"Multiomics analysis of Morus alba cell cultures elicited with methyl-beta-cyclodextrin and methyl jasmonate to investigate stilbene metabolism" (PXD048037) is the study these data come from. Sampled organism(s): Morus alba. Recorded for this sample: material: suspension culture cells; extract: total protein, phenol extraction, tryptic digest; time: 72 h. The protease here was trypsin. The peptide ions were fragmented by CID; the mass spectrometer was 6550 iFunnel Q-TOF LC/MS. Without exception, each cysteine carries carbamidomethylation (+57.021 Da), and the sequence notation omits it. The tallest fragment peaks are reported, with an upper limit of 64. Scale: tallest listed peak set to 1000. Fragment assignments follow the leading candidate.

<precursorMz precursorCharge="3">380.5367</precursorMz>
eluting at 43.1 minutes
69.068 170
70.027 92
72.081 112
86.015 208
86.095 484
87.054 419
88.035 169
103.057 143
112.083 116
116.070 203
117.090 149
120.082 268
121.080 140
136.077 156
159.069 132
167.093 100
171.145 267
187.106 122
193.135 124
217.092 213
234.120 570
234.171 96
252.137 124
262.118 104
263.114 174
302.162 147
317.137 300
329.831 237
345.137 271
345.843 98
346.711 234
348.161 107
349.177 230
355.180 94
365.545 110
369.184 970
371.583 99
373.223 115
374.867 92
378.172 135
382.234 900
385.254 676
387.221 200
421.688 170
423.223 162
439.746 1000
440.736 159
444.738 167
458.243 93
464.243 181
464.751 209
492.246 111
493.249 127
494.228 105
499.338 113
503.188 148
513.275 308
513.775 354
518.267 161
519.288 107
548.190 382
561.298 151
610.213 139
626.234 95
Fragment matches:
- y3, 385.254
- y3^2, 193.135
- y6^2, 346.711
- y7^2, 382.234
- y8^2, 439.746
- y9^2, 513.275
- b2, 262.118
- b7^2, 378.172
- a1, 87.054
- a2, 234.120
- precursor-17^3, 374.867
- L/I immonium, 86.095
- F immonium, 120.082
- y9^2+i, 513.775
Leading candidate: NFDAGHIPLR [0.98]
Modified residues: none
Elemental formula: C51H78N16O14
Theoretical neutral mass: 1138.5883 Da
Precursor mass error: -0.1 ppm
Share of listed intensity explained: 40%
Protein: Methionine aminopeptidase 2 (L484_018122, W9QVB3)
Observed mass: 1138.588 Da
Order not shown by the fragments: G5-I7, P8-R10